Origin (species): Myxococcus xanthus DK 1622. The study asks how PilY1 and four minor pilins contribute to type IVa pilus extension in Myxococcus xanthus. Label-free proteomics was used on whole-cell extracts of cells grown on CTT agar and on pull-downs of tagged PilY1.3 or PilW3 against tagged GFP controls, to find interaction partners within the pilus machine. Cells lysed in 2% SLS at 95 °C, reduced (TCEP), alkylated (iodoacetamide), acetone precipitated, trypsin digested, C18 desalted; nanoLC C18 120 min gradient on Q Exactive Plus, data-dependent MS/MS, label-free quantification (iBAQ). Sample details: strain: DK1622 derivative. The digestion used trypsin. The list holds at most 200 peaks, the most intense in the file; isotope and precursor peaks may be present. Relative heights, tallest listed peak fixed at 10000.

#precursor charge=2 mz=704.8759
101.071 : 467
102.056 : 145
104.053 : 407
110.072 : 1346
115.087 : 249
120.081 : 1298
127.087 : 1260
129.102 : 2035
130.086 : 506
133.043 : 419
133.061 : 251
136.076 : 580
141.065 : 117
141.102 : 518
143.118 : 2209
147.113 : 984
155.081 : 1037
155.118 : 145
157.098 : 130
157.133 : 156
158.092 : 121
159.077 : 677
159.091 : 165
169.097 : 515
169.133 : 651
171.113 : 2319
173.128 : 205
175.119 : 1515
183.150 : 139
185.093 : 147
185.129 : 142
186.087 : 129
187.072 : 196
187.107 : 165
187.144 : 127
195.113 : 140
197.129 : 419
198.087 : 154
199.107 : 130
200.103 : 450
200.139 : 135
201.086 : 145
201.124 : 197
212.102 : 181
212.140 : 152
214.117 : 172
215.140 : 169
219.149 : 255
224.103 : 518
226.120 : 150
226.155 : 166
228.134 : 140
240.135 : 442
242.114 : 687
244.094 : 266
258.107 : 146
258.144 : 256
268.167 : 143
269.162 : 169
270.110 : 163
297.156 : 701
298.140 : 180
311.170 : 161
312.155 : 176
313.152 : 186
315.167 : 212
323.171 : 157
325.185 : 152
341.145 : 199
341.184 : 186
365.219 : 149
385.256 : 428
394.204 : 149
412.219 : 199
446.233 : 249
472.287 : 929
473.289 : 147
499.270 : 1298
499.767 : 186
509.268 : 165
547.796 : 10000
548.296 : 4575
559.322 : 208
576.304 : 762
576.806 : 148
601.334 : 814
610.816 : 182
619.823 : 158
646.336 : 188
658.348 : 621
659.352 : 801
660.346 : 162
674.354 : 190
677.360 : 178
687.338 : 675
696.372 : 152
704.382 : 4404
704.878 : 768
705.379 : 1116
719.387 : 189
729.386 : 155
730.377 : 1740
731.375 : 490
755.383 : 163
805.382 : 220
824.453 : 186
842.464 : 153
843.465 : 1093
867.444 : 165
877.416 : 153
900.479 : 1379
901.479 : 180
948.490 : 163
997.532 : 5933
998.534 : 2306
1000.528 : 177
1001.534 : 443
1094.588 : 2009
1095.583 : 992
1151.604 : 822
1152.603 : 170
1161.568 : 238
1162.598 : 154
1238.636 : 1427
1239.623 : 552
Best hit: VASGPPGLEESPLR
Confidence: 0.99
Modifications: none; Monoisotopic mass: 1407.7358 Da; Mass error: +1.0 ppm; Share of listed intensity explained: 66%; Organism: Myxococcus xanthus; Measured neutral mass: 1407.737 Da
Explained peaks: immonium E = 102.056, int. GP-CO = 127.087, int. AS-H2O = 141.065, a2 = 143.118, int. GP = 155.081, int. SP-CO = 157.098, y1-NH3 = 158.092, int. AS = 159.077, b2 = 171.113, y1 = 175.119, int. SP = 185.093, int. PP = 195.113, int. SGP-H2O = 224.103, b3-H2O = 240.135, int. SGP = 242.114, b3 = 258.144, int. PGL = 268.167, b4-H2O = 297.156, int. ASGP = 313.152, b4 = 315.167, int. PPGL = 365.219, y3 = 385.256, b5-H2O = 394.204, b5 = 412.219, y4 = 472.287, y4 M+1 = 473.289, y9++ = 499.270, y9++ M+1 = 499.767, b6 = 509.268, y10++ = 547.796, y10++ M+1 = 548.296, y11++ = 576.304, y11++ M+1 = 576.806, y5 = 601.334, y12-H2O++ = 610.816, y12++ = 619.823, y13-H2O++ = 646.336, precursor-NH3++ = 696.372, precursor++ = 704.878, precursor++ M+1 = 705.379, y6 = 730.377, y6 M+1 = 731.375, y7 = 843.465, y8 = 900.479, y8 M+1 = 901.479, y9 = 997.532, y9 M+1 = 998.534, y10 = 1094.588, y10 M+1 = 1095.583, y11 = 1151.604, y11 M+1 = 1152.603, y12 = 1238.636